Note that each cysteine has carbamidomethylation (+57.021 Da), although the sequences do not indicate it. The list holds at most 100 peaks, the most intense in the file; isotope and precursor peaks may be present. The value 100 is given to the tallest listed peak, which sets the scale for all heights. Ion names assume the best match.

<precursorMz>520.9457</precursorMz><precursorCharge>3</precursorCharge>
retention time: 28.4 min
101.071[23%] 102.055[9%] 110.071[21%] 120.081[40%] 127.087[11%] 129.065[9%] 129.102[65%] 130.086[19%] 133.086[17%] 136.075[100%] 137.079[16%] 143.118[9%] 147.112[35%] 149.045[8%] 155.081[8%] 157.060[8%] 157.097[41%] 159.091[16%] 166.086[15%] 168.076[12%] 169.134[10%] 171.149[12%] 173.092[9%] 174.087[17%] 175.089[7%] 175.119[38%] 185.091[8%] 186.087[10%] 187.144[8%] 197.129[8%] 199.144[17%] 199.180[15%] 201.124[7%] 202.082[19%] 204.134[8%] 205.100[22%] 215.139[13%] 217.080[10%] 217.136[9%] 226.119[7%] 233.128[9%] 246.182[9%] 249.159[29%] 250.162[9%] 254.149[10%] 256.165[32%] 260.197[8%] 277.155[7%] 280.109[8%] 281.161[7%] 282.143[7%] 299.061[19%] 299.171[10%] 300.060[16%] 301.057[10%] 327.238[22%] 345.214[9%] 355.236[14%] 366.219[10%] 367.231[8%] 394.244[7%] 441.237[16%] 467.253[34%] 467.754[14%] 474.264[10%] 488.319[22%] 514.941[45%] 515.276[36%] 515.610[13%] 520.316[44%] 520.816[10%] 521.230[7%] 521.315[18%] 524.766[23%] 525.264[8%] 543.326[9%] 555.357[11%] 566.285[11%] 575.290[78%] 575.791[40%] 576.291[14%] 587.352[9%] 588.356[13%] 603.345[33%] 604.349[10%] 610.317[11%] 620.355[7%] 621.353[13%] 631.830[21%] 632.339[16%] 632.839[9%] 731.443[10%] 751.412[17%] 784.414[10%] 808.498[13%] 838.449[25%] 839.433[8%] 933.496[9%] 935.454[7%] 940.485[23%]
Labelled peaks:
575.29	y10^2
514.94	precursor-H2O^3
575.79	y10^2 iso1
175.12	y1
515.28	precursor-H2O^3 iso1
467.25	y8^2
603.35	y5
524.77	y9^2
101.07	a1
488.32	y4
631.83	y11^2
576.29	y10^2 iso2
467.75	y8^2 iso1
515.61	precursor-H2O^3 iso2
168.08	b2-H2O
610.32	b6-H2O
566.29	y10-H2O^2
731.44	y6
186.09	b2
366.22	y6^2
604.35	y5 iso1
299.17	b3
933.50	y8
525.26	y9^2 iso1
281.16	b3-H2O
394.24	b4-H2O
282.14	b3-NH3
Candidates:
- QGLITDSDKDSILR, 0.99
Modified residues: none | Formula: C65H113N19O25 | Mass error: -0.1 ppm | Precursor neutral mass: 1559.815 Da | Stretches of unproven order: Q1-G2, S7-D8, S11-L13

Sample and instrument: The sample material stems from Arabidopsis thaliana. Experimental condition: material: anthers; time: flower stage 12-15; genotype: QQS overexpression (35S:QQS-Flag); extract: anti-FLAG immunoprecipitation. Proteolysis: trypsin. Spectra were acquired by HCD fragmentation; the instrument was LTQ.